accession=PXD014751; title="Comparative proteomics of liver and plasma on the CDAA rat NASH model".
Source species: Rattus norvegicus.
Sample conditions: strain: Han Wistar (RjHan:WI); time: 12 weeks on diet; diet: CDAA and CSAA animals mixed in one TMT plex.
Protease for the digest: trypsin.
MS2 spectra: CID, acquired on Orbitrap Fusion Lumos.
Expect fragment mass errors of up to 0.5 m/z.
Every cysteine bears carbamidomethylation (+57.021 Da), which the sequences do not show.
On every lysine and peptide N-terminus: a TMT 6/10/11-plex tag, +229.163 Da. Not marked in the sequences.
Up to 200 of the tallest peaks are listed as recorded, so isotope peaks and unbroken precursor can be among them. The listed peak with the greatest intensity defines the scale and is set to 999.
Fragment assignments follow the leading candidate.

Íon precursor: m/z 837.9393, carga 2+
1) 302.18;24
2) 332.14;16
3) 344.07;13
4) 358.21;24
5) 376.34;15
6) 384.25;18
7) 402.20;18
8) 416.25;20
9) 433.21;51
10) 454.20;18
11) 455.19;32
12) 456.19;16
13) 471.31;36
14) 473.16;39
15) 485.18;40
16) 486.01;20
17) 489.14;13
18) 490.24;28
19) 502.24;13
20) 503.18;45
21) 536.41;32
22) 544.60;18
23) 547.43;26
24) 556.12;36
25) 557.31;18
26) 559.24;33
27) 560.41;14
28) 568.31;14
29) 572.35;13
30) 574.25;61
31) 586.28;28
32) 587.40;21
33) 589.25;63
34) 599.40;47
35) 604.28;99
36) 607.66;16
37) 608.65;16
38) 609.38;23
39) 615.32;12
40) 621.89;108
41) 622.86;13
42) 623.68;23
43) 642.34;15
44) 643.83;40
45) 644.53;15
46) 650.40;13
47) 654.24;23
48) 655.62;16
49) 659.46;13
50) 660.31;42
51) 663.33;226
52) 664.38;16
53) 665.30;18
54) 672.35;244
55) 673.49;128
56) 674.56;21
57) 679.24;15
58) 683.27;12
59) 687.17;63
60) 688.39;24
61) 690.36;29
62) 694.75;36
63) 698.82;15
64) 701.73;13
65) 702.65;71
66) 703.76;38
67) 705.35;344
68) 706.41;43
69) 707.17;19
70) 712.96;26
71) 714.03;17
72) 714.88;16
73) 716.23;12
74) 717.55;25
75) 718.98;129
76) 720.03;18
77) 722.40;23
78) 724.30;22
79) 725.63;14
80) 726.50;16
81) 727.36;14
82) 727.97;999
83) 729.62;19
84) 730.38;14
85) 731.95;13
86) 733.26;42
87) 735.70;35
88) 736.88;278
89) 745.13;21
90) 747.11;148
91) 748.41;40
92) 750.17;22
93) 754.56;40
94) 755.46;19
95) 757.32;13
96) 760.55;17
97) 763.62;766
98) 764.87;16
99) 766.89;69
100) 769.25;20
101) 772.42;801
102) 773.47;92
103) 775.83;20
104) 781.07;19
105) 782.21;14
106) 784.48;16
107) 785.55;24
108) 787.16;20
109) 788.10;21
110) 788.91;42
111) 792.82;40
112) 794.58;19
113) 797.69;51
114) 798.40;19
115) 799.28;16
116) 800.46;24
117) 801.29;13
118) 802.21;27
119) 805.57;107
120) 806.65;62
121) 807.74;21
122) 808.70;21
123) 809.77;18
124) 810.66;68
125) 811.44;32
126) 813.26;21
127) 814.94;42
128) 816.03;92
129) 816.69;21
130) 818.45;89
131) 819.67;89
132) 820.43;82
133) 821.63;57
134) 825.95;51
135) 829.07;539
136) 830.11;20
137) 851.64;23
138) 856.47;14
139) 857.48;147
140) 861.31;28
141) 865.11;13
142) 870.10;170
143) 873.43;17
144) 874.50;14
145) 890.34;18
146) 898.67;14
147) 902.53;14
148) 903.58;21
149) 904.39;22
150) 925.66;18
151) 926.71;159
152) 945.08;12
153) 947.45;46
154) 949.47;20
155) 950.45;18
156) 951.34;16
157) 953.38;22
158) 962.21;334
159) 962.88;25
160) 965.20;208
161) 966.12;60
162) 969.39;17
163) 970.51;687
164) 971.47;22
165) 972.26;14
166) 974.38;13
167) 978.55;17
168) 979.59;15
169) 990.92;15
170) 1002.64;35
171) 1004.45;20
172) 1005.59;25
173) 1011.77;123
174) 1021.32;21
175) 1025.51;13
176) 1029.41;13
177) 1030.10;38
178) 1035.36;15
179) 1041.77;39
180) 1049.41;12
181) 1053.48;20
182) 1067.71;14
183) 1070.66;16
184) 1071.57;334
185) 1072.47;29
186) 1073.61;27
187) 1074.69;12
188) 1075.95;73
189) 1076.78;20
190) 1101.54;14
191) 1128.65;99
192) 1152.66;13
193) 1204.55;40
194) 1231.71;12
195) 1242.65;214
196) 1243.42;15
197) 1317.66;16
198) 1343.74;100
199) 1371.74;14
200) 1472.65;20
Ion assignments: 358.21 b1, 433.21 y4, 471.31 b2, 586.28 y6-H2O, 599.40 b3, 604.28 y6, 705.35 y7, 706.41 y7 13C, 800.46 y8-H2O, 801.29 y8-H2O 13C, 818.45 y8, 829.07 parent-H2O++, 857.48 b5, 947.45 y9, 970.51 b6, 971.47 b6 13C, 1071.57 b7, 1072.47 b7 13C, 1128.65 b8, 1204.55 y11, 1242.65 b9, 1343.74 b10, 1472.65 b11
Top hit: QIQEEITGNTEAL (0.99)
Calculated mass: 1673.8675 Da
Precursor error: -2.1 ppm
Cleavages seen: 11 of 12
Organism: Rattus norvegicus
Neutral mass: 1673.864 Da
Specificity: one end was not made by the enzyme